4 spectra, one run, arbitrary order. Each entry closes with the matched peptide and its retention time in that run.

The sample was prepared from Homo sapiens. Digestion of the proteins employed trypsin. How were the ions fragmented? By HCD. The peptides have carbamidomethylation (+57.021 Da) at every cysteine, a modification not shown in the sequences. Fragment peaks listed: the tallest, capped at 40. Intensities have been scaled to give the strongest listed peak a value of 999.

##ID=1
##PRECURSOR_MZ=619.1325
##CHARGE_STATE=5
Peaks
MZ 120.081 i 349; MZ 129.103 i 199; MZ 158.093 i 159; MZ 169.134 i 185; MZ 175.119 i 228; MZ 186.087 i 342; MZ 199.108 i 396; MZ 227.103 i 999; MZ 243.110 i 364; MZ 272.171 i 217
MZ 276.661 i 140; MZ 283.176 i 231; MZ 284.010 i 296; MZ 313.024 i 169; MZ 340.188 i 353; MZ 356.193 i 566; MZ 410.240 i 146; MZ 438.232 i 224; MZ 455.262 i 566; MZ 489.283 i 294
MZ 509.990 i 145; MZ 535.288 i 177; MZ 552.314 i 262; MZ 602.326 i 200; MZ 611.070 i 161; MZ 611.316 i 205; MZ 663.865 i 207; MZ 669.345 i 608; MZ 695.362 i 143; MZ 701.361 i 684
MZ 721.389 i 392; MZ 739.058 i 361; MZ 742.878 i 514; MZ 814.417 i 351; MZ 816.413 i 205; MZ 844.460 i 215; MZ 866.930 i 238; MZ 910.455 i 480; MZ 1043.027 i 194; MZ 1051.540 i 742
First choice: NAGLVPVPELPGKSTFFGTSDEFIEKRR, probability 99%
Annotation:
PE internal	227.103
y18(2+)	1051.540
y18(3+)	701.361
y11(2+)	669.345
b4	356.193
b5	455.262
y12(2+)	742.878
y15(2+)	910.455
PE-CO internal	199.108
b3	243.110
y19(3+)	739.058
PEL internal	340.188
y21(3+)	814.417
immonium F	120.081
b2	186.087
y7(2+)	489.283
b6	552.314
y14(2+)	866.930
PGK internal	283.176
y1	175.119
b5-NH3	438.232
y13(2+)	816.413
y18-NH3(2+)	1043.027
b6-NH3	535.288
a2	158.093
RT: 52.6 min

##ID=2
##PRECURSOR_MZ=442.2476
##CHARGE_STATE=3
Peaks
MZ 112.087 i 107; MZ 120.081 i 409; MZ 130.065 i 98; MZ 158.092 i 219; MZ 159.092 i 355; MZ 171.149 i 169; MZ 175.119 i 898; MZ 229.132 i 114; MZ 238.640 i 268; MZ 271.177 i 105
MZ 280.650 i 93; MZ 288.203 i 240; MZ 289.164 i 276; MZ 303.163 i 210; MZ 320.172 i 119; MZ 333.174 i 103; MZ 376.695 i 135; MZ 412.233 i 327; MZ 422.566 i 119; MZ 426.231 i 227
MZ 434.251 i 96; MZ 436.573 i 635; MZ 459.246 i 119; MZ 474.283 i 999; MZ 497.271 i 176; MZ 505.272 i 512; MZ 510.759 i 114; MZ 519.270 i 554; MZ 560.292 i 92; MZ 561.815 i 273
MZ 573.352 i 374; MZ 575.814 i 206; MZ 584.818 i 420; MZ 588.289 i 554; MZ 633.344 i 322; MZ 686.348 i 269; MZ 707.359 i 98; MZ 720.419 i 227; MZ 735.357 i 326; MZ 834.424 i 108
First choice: RYREFVWLR, probability 99%
Annotation:
y3	474.283
y1	175.119
parent-NH3(3+)	436.573
b7(2+)	519.270
b4-NH3	588.289
y8(2+)	584.818
immonium F	120.081
y4	573.352
immonium W	159.092
b5-NH3	735.357
b3(2+)	238.640
y2	288.203
b6(2+)	426.231
y5	720.419
y1-NH3	158.092
b4(2+)	303.163
b8(2+)	575.814
b5(2+)	376.695
b2	320.172
b3-NH3	459.246
y3-NH3(2+)	229.132
b7-NH3(2+)	510.759
b6-NH3	834.424
immonium R-NH3	112.087
y2-NH3	271.177
RT: 45.4 min

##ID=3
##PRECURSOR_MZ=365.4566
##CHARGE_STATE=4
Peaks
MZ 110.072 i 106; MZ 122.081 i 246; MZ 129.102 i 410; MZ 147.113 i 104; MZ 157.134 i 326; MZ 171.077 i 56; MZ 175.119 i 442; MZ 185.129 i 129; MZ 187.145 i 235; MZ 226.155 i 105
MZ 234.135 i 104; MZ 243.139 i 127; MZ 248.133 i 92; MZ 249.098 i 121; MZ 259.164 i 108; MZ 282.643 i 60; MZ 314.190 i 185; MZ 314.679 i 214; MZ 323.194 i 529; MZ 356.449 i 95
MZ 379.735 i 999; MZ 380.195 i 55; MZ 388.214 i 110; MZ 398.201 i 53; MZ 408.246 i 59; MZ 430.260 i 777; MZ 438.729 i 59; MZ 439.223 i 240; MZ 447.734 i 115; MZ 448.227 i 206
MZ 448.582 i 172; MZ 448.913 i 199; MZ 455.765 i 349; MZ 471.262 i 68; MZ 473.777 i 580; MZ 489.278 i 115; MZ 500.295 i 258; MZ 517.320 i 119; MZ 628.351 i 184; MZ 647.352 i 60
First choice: PKEGTSTLQSVRR, probability 99%
Annotation:
y6(2+)	379.735
y7(2+)	430.260
y8(2+)	473.777
y5(2+)	323.194
y1	175.119
y4-NH3	500.295
y5-NH3(2+)	314.679
y5-NH3	628.351
y4	517.320
y4(2+)	259.164
b2	226.155
b5-H2O(2+)	248.133
RT: 27.8 min

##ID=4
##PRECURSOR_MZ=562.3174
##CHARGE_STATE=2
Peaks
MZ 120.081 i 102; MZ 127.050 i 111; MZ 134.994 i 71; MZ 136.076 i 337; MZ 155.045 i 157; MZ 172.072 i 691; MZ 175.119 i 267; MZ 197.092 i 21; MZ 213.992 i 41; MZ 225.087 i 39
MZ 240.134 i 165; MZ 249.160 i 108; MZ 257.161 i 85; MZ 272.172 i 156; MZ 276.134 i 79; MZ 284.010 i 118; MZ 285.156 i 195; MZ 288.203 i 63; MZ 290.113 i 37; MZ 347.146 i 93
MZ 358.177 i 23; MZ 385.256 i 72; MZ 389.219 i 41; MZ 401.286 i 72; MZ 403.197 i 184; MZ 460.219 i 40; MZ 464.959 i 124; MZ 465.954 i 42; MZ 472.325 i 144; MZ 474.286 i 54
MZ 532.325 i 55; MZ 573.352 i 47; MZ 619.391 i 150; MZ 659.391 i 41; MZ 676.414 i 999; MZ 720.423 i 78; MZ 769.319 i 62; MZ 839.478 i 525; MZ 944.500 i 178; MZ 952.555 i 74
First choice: GNLYGFALLR, probability 99%
Annotation:
y6	676.414
b2	172.072
y7	839.478
immonium Y	136.076
y1	175.119
b3	285.156
b2-NH3	155.045
y5	619.391
y4	472.325
immonium F	120.081
a3	257.161
GFA internal	276.134
y8	952.555
y3	401.286
y2	288.203
GFAL internal	389.219
y6-NH3	659.391
RT: 55.2 min